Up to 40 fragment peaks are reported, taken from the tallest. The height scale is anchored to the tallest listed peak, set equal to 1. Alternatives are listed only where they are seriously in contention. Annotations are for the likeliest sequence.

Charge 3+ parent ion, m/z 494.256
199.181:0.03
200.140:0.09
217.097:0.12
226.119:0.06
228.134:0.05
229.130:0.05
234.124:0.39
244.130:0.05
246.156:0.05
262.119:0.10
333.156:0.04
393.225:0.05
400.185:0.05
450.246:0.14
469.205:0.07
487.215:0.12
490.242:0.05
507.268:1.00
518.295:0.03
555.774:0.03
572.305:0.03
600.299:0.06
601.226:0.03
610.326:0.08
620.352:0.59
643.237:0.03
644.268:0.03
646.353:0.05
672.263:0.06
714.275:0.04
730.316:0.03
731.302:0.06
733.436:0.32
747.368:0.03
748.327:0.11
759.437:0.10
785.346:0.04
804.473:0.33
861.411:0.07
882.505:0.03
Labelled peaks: 200.140 (internal KA); 228.134 (internal IGG); 229.130 (y2-NH3+); 234.124 (a2+); 244.130 (internal DK); 246.156 (y2+); 262.119 (b2+); 333.156 (internal GGFA); 393.225 (y3+); 450.246 (y4+); 490.242 (y5-NH3+); 507.268 (y5+); 610.326 (y12++); 620.352 (y6+); 730.316 (b7-H2O+); 731.302 (b7-NH3+); 733.436 (y7+); 748.327 (b7+); 804.473 (y8+); 861.411 (b8+)
Peptide call: NFGDDKAIIGGFAR
Match confidence: high, 99%
Mods: none
Chemical formula: C66H101N19O20
Monoisotopic mass: 1479.7470 Da
Matched intensity: 78%
Cleavages seen: 8 of 13
Taxon: Chlorobaculum tepidum
Precursor neutral mass: 1479.746 Da

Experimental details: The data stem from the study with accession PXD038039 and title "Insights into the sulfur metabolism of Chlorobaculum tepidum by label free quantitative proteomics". Taxonomy: Chlorobaculum tepidum TLS. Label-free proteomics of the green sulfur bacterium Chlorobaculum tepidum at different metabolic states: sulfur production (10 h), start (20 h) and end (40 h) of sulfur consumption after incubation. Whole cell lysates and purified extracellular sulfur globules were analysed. The peptides come from proteins digested with trypsin. The technique used to fragment the peptides was HCD.